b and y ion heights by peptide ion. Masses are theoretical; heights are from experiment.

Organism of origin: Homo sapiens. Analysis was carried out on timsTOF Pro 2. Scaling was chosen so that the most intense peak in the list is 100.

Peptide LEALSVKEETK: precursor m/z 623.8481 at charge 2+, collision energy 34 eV
(243.134 28) (b2)
(248.160 22) (y2)
(314.171 24) (b3)
(427.255 13) (b4)
(506.246 14) (y4)
(514.287 12) (b5)
(613.356 11) (b6)
(634.341 31) (y5)
(733.409 24) (y6)
(741.451 11) (b7)
(820.441 100) (y7)
(933.525 33) (y8)
(999.536 11) (b9)
(1004.562 43) (y9)
(1100.583 16) (b10)
(1133.605 12) (y10)

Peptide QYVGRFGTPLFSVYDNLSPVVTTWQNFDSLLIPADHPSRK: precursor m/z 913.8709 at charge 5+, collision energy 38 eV
(292.129 70) (b2)
(391.198 47) (b3)
(454.241 56) (y8++)
(510.783 46) (y9++)
(560.301 100) (b10++)
(567.325 36) (y10++)
(604.320 44) (b5)
(624.358 59) (y5)
(633.835 71) (b11++)
(667.383 68) (y12++)
(677.351 70) (b12++)
(724.896 47) (y13++)
(726.885 39) (b13++)
(739.385 14) (y6)
(751.389 49) (b6)
(798.431 54) (y14++)
(810.422 58) (y7)
(855.452 58) (y15++)
(865.930 20) (b15++)
(907.474 31) (y8)
(909.458 55) (b8)
(919.481 70) (y16++)
(922.952 81) (b16++)
(979.494 55) (b17++)
(1006.510 45) (b9)
(1012.521 72) (y17++)
(1020.559 26) (y9)
(1023.010 51) (b18++)
(1063.045 35) (y18++)
(1071.536 63) (b19++)
(1113.569 80) (y19++)
(1119.595 38) (b10)
(1121.071 54) (b20++)
(1133.643 8) (y10)
(1163.103 58) (y20++)
(1170.605 83) (b21++)
(1212.637 61) (y21++)
(1261.164 35) (y22++)
(1304.680 42) (y23++)
(1333.759 34) (y12)
(1452.763 14) (b13)
(1595.854 14) (y14)

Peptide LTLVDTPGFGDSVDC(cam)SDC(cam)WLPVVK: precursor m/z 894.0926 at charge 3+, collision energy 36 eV
(246.181 15) (y2)
(328.223 11) (b3)
(345.250 17) (y3)
(427.292 28) (b4)
(442.302 100) (y4)
(451.252 15) (y7++)
(508.765 2) (y8++)
(542.318 27) (b5)
(555.386 16) (y5)
(632.297 18) (y10++)
(643.366 22) (b6)
(689.810 17) (y11++)
(739.344 16) (y12++)
(741.466 16) (y6)
(782.860 18) (y13++)
(797.440 12) (b8)
(868.885 10) (y15++)
(901.496 15) (y7)
(942.419 2) (y16++)
(944.509 20) (b9)
(970.930 21) (y17++)
(1001.530 17) (b10)
(1016.523 14) (y8)
(1019.456 35) (y18++)
(1069.980 4) (y19++)
(1103.555 13) (y9)
(1116.557 13) (b11)
(1127.493 21) (y20++)
(1177.027 7) (y21++)
(1203.589 12) (b12)
(1233.569 15) (y22++)
(1263.586 9) (y10)
(1302.658 6) (b13)
(1378.613 7) (y11)
(1417.685 7) (b14)
(1477.681 2) (y12)
(1577.715 10) (b15)

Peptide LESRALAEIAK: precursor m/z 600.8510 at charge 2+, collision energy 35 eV
(218.150 15) (y2)
(243.134 5) (b2)
(330.166 3) (b3)
(331.234 5) (y3)
(460.277 5) (y4)
(486.267 7) (b4)
(531.314 13) (y5)
(557.304 4) (b5)
(644.398 5) (y6)
(670.388 6) (b6)
(715.435 11) (y7)
(741.425 20) (b7)
(870.468 100) (b8)
(871.536 1) (y8)
(958.568 6) (y9)
(983.552 30) (b9)
(1054.589 36) (b10)
(1087.611 4) (y10)

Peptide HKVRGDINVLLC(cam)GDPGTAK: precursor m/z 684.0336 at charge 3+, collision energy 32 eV
(403.179 54) (y8++)
(459.721 34) (y9++)
(460.757 49) (b8++)
(473.272 65) (y5)
(510.291 38) (b9++)
(566.833 66) (b10++)
(622.819 31) (y12++)
(623.375 40) (b11++)
(645.320 29) (y7)
(679.361 38) (y13++)
(693.379 16) (b6)
(703.390 32) (b12++)
(731.901 42) (b13++)
(789.414 43) (b14++)
(805.351 36) (y8)
(806.463 14) (b7)
(843.436 28) (y16++)
(892.970 100) (y17++)
(918.435 56) (y9)
(920.506 24) (b8)
(952.494 17) (b18++)
(957.017 20) (y18++)
(1019.574 15) (b9)
(1031.519 6) (y10)
(1130.587 9) (y11)
(1132.659 3) (b10)
(1245.743 18) (b11)

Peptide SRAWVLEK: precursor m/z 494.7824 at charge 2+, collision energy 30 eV
(276.155 21) (y2)
(315.178 51) (b3)
(389.239 60) (y3)
(488.308 46) (y4)
(501.257 47) (b4)
(600.325 72) (b5)
(674.387 39) (y5)
(713.409 100) (b6)
(745.424 38) (y6)
(842.452 58) (b7)

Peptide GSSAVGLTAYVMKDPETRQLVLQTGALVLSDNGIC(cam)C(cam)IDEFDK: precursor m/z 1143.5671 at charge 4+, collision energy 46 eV
(459.220 96) (b6)
(653.278 100) (y5)
(673.352 29) (b8)
(766.362 51) (y6)
(843.361 58) (y14++)
(892.895 94) (y15++)
(926.392 39) (y7)
(932.467 80) (b18++)
(1006.520 71) (b11)
(1063.990 78) (y19++)
(1086.423 95) (y8)
(1159.115 57) (b22++)
(1223.144 52) (b23++)
(1256.529 30) (y10)
(1337.697 97) (b26++)
(1370.572 58) (y11)
(1394.239 43) (b27++)
(1443.773 84) (b28++)
(1572.630 31) (y13)

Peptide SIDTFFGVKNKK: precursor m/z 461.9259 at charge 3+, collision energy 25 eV
(316.150 52) (b3)
(389.251 63) (y3)
(410.756 83) (y7++)
(484.290 32) (y8++)
(498.263 54) (b9++)
(517.346 57) (y4)
(534.814 100) (y9++)
(555.285 56) (b10++)
(592.327 85) (y10++)
(616.414 19) (y5)
(648.869 37) (y11++)
(673.436 12) (y6)
(820.504 43) (y7)
(967.572 50) (y8)

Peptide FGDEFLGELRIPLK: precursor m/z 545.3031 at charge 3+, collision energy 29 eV
(260.197 42) (y2)
(357.250 56) (y3)
(434.784 54) (y7++)
(449.167 100) (b4)
(463.295 70) (y8++)
(470.334 51) (y4)
(519.837 66) (y9++)
(582.788 63) (b10++)
(593.371 55) (y10++)
(596.235 27) (b5)
(626.435 23) (y5)
(657.893 57) (y11++)
(715.406 89) (y12++)
(739.519 43) (y6)
(743.917 95) (y13++)
(744.398 54) (b13++)
(868.561 34) (y7)
(925.583 78) (y8)
(1038.667 32) (y9)
(1185.735 20) (y10)

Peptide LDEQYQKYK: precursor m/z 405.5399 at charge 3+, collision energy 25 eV
(310.176 98) (y2)
(429.229 100) (y6++)
(438.271 81) (y3)
(493.751 32) (y7++)
(534.753 91) (b8++)
(551.264 99) (y8++)
(566.330 39) (y4)
(729.393 61) (y5)
(857.452 72) (y6)